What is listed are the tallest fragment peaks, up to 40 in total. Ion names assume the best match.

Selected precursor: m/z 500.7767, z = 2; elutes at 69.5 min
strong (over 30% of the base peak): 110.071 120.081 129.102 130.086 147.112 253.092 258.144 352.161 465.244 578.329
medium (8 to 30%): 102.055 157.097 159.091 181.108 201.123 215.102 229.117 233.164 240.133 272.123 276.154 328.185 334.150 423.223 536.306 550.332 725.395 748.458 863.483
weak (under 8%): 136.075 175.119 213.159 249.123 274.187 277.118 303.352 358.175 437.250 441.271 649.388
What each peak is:
| m/z | ion |
|---|---|
| 102.055 | Imm-E |
| 110.071 | Imm-H |
| 120.081 | Imm-F |
| 129.102 | y1-H2O+ |
| 130.086 | y1-NH3+ |
| 147.112 | y1+ |
| 213.159 | int(VI) |
| 215.102 | int(DV) |
| 249.123 | int(FE-CO) |
| 253.092 | b2+ |
| 258.144 | y2-H2O+ |
| 276.154 | y2+ |
| 277.118 | int(FE) |
| 328.185 | int(DVI) |
| 334.150 | b3-H2O+ |
| 352.161 | b3+ |
| 423.223 | y3+ |
| 437.250 | a4+ |
| 441.271 | int(DVII) |
| 465.244 | b4+ |
| 536.306 | y4+ |
| 550.332 | a5+ |
| 578.329 | b5+ |
| 649.388 | y5+ |
| 725.395 | b6+ |
| 748.458 | y6+ |
| 863.483 | y7+ |
First choice: HDVIIFEK (99%)
Elemental formula: C47H73N11O13
Theoretical neutral mass: 999.5389 Da
Mass error: -0.1 ppm
Cleavages seen: 7 of 7
Protein: Inositol monophosphatase family (NAMH_0052, B9L786)
Neutral mass: 999.539 Da

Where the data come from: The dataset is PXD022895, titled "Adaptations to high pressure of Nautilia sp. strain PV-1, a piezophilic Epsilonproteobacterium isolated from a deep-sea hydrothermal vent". Sample origin: Nautilia sp. PV-1. The digestion used trypsin. Mass spectrometer: Q Exactive HF.